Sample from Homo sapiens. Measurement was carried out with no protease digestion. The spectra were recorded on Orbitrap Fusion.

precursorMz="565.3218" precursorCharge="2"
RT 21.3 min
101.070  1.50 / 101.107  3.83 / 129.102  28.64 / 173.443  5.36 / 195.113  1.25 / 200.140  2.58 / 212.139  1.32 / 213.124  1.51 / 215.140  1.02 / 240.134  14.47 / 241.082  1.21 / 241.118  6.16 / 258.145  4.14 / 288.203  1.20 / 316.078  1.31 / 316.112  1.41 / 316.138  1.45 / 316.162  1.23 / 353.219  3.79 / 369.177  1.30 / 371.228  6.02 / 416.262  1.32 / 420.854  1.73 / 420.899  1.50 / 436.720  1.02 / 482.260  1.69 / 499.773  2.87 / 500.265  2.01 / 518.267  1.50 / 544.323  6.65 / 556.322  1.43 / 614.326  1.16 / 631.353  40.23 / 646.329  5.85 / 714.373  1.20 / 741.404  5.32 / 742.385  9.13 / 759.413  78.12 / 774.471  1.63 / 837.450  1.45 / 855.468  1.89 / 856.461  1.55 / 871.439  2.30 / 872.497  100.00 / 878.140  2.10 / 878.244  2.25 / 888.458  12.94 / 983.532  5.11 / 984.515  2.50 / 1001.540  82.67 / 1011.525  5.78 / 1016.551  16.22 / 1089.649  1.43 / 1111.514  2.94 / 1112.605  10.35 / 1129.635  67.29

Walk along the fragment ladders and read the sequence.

Neutral precursor mass: 1128.629 Da, from m/z 565.3218 at charge 2+.

The y-ion series, read from the C-terminus, with a start of 19.018 (water plus a proton):
y2 288.203: +269.185 = perhaps L/I + R (order unknown)
y3 416.262: +128.059 = Q
y4 544.323: +128.061 = Q
y5 631.353: +87.030 = S
y6 759.413: +128.060 = Q
y7 872.497: +113.084 = L/I
y8 1001.540: +129.043 = E
Last y ion to MH+: 128.10 = K

The b ions, taken from the N-terminus, build up from a proton (1.007):
b2 258.145: +257.138 = perhaps E + K, or R + T (order unknown)
b3 371.228: +113.083 = L/I
b? 714.373: +343.145 = an unread stretch
What remains between the final b ion and the whole peptide (MH+, less water)? 397.25 = an unread stretch

What the steps support is KELQSQQ[gap 269.185]; they leave the rest open. L = Leu or Ile.

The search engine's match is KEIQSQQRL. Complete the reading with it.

RL accounts for the 269.185 gap (calc. 269.185).
Peptide mass: 1128.625 Da (calculated).

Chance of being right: 99%
Peak identities:
y2 +RL 288.20
y3 +Q 416.26
y4 +Q 544.32
y5 +S 631.35
y6 +Q 759.41
y7 +I 872.50
y8 +E 1001.54
b2 +KE 258.15
b3 +I 371.23
b6 +QSQ 714.37
b8++ +QR 499.77
y5-NH3 614.33
y6-H2O 741.40
y6-NH3 742.39
y7-NH3 855.47
y8-H2O 983.53
y8-NH3 984.52
b2-H2O 240.13
b2-NH3 241.12
b3-H2O 353.22
b4-NH3 482.26
a1 101.11
precursor 1129.64
immonium Q 101.07